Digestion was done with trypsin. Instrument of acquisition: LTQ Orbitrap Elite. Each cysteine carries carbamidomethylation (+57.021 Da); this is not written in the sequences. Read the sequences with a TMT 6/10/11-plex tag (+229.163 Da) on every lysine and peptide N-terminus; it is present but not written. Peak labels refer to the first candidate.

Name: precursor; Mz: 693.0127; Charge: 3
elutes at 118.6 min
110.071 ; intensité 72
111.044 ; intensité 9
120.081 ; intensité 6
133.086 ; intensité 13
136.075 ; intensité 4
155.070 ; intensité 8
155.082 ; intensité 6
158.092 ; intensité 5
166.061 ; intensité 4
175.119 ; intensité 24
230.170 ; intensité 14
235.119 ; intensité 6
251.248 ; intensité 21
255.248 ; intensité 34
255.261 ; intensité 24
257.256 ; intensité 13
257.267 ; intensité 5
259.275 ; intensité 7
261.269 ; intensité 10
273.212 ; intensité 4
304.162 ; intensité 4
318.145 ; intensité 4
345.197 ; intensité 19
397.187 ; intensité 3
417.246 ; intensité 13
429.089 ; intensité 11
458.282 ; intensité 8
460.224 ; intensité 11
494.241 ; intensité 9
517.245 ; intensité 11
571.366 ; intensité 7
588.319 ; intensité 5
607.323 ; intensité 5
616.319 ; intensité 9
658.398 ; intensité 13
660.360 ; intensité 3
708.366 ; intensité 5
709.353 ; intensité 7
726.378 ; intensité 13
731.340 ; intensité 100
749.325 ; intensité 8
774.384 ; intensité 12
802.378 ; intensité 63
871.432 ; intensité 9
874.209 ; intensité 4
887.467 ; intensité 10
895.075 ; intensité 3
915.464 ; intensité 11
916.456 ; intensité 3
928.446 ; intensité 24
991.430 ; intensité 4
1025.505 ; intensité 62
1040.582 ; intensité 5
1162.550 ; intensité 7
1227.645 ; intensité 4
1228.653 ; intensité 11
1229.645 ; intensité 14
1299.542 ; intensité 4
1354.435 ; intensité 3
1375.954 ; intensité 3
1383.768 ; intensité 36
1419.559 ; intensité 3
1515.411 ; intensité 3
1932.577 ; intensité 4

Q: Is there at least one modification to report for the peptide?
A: Yes. The peptide carries the following: deamidation on N2.

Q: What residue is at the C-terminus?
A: Arginine [R].

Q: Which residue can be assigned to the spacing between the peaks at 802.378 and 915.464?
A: The two peaks differ by 113.086; this matches leucine or isoleucine (L/I), residue mass 113.084.

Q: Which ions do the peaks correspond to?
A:
175.12  y1+
304.16  y2+
708.37  y6+
871.43  y7+
928.45  y8+
1025.51  y9+
345.20  b1+
460.22  b2+
517.25  b3+
616.32  b4+
731.34  b5+
802.38  b6+
915.46  b7+
158.09  y1-NH3+
588.32  a4+
774.38  a6+
887.47  a7+
155.08  internal PG
235.12  internal HP
318.15  internal PGY
110.07  immonium H
120.08  immonium F
136.08  immonium Y
230.17  whole tag

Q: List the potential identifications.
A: DN(+0.98)GVDAIHPGYGFLSER
Match probability: 0.99

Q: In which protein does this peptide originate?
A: Pyruvate carboxylase (A0A3Q2FYH2), residues 109 to 125; number of other genes with the same peptide: 1.